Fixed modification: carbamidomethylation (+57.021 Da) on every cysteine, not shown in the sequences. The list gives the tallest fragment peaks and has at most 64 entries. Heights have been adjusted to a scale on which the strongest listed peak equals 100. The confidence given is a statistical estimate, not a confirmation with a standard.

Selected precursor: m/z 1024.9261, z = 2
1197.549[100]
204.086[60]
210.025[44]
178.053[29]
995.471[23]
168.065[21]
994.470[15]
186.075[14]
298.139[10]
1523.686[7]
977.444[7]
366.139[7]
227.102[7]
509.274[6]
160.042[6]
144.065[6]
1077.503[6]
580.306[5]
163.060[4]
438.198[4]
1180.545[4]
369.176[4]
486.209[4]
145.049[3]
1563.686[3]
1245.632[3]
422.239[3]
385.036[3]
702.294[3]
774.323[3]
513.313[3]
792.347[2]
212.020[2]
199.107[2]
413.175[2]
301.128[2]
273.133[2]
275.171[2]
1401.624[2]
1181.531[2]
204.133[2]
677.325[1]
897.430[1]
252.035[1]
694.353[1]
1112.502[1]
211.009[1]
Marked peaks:
| m/z | ion |
|---|---|
| 204.133 | y2 +GK |
| 275.171 | y3 +A |
| 422.239 | y4 +F |
| 509.274 | y5 +S |
| 580.306 | y6 +A |
| 694.353 | y7 +N |
| 301.128 | b2 +NW |
| 486.209 | b4 +NA |
| 677.325 | y7-NH3 |
| 702.294 | b6-H2O |
| 774.323 | b7-NH3 |
| 273.133 | a2 |
| 144.065 | HexNAc fragment |
| 168.065 | HexNAc-2H2O |
| 186.075 | HexNAc-H2O |
| 204.086 | HexNAc |
| 366.139 | HexHexNAc |
| 994.470 | Y0 |
| 1197.549 | Y1 |
Proposed peptide: NWN[+1054.3700]ASFAGK - 90%
Mods: an N-glycan of composition HexNAc2Hex4 on N3
Molecular formula: C85H129N15O43
Calculated monoisotopic mass: 2047.8369 Da
Mass error: +0.4 ppm
Explained intensity: 58%
Cleavages seen: 6 of 8
Measured neutral mass: 2047.838 Da
Order not fixed by the main ion series: N1-W2, G8-K9

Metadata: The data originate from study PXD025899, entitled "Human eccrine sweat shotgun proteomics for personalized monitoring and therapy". Sampled organism(s): Homo sapiens. Recorded for this sample: material: eccrine sweat; clinical group: healthy. The protein sample was treated with trypsin for digestion. Spectra were acquired on Q Exactive Plus. The peak lists were processed by MaxQuant, which moves fragments of known charge to their 1+ m/z.